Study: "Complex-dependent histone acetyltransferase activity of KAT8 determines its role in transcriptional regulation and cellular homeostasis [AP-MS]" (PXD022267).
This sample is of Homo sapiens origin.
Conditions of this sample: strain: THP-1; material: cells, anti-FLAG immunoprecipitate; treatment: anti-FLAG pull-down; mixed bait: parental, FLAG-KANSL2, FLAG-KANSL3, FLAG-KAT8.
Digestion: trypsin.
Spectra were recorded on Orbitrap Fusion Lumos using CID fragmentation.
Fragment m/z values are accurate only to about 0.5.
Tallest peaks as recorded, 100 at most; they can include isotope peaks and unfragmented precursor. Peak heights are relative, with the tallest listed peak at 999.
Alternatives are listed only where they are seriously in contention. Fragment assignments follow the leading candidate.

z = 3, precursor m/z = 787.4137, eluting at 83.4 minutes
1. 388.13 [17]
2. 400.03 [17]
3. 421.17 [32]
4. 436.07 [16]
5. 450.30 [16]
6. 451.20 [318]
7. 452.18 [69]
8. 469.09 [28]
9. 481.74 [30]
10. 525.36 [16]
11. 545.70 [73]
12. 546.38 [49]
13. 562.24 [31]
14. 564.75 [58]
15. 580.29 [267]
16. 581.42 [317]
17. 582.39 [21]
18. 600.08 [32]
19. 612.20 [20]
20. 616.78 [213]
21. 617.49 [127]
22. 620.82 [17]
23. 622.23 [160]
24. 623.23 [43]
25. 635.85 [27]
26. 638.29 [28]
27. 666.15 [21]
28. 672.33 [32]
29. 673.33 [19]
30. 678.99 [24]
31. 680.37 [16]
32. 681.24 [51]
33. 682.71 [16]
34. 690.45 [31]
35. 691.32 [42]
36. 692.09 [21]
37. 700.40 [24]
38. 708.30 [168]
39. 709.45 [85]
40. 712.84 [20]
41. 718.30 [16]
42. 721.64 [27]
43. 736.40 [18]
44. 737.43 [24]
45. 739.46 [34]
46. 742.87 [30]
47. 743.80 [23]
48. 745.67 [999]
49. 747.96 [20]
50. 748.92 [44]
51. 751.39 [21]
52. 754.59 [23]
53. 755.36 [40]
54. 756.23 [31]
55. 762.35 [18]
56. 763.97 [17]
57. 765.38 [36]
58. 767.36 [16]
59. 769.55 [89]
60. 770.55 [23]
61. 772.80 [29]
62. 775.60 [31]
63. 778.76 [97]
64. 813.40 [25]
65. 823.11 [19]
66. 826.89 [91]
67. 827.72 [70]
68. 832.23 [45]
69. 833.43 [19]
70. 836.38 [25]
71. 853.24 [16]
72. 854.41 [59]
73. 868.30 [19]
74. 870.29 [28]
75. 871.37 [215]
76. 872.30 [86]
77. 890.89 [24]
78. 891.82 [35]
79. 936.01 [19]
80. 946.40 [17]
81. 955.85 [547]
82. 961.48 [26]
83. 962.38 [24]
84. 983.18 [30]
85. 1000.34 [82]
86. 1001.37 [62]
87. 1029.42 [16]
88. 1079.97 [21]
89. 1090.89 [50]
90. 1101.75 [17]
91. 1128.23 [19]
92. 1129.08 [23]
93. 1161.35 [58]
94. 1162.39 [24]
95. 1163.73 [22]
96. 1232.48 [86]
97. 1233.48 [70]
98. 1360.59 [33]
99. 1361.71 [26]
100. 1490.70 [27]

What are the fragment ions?
y1: 451.20
y2: 580.29
y3: 708.30
y4: 871.37
y5: 1000.34
y8++: 635.85
y9++: 700.40
b3: 622.23
b6: 961.48
b7++: 545.70
b8++: 581.42
b9: 1232.48
b9++: 616.78
b10: 1360.59
b11++: 745.67
b12++: 826.89
b13++: 890.89
b14++: 955.85
y2-H2O: 562.24
y1 isotope: 452.18
b3 isotope: 623.23
y3 isotope: 709.45
y4 isotope: 872.30
y5 isotope: 1001.37
b9 isotope: 1233.48
b10 isotope: 1361.71

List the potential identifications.
(tmtpro)-AM(ox)VPLEEAAQEYQEK(tmtpro)
Assignment confidence: very strong